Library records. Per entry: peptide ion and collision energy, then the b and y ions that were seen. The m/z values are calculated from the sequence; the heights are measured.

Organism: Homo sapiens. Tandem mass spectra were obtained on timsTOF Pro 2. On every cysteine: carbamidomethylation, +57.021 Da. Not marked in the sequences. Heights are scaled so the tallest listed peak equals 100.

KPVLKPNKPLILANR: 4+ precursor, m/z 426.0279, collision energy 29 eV
-----
#1 289.162;58 (y2)
#2 360.199;92 (y3)
#3 438.307;76 (b4)
#4 473.283;100 (y4)
#5 586.367;54 (y5)
#6 632.398;41 (y11²⁺)
#7 699.451;29 (y6)
#8 777.498;69 (b7)
#9 796.504;61 (y7)
#10 905.593;65 (b8)
#11 924.599;58 (y8)
#12 1038.642;42 (y9)
#13 1135.695;26 (y10)
-----

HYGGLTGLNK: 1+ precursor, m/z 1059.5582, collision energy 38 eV
-----
#1 629.304;100 (b6)
#2 686.326;74 (b7)
#3 702.414;68 (y7)
#4 759.436;51 (y8)
#5 913.453;51 (b9)
#6 922.499;70 (y9)
-----

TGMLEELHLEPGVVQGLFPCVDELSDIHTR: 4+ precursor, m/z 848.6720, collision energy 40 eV
-----
#1 413.226;76 (y3)
#2 577.282;64 (b10²⁺)
#3 703.853;82 (b13²⁺)
#4 721.341;79 (y12²⁺)
#5 728.369;32 (y6)
#6 753.387;47 (b14²⁺)
#7 794.875;58 (y13²⁺)
#8 879.928;29 (y15²⁺)
#9 943.957;100 (y16²⁺)
#10 1024.513;47 (b9)
#11 1153.556;63 (b10)
-----

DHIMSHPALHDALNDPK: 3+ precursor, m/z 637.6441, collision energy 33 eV
-----
#1 244.166;48 (y2)
#2 253.093;79 (b2)
#3 366.177;84 (b3)
#4 473.235;27 (y4)
#5 501.745;100 (b9²⁺)
#6 570.274;80 (b10²⁺)
#7 584.250;84 (b5)
#8 595.812;62 (y11²⁺)
#9 627.788;75 (b11²⁺)
#10 657.357;47 (y6)
#11 772.384;44 (y7)
#12 773.378;19 (y14²⁺)
#13 776.870;91 (b14²⁺)
#14 829.920;7 (y15²⁺)
#15 834.383;94 (b15²⁺)
#16 909.442;51 (y8)
#17 1022.527;38 (y9)
#18 1093.564;14 (y10)
#19 1190.616;44 (y11)
-----

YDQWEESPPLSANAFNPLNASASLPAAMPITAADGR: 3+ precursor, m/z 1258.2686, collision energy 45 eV
-----
#1 585.800;43 (y12²⁺)
#2 590.289;24 (y6)
#3 593.235;49 (b4)
#4 642.342;86 (y13²⁺)
#5 722.278;37 (b5)
#6 800.412;25 (y17²⁺)
#7 800.426;45 (y8)
#8 938.353;51 (b7)
#9 1073.541;29 (y11)
#10 1170.594;50 (y12)
#11 1418.227;100 (y29²⁺)
-----

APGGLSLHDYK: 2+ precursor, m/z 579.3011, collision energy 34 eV
-----
#1 310.176;50 (y2)
#2 396.224;35 (b5)
#3 425.203;31 (y3)
#4 562.262;38 (y4)
#5 596.340;100 (b7)
#6 675.346;60 (y5)
#7 733.399;21 (b8)
#8 762.378;52 (y6)
#9 848.426;20 (b9)
#10 875.462;38 (y7)
#11 932.484;38 (y8)
#12 989.505;83 (y9)
#13 1086.558;38 (y10)
-----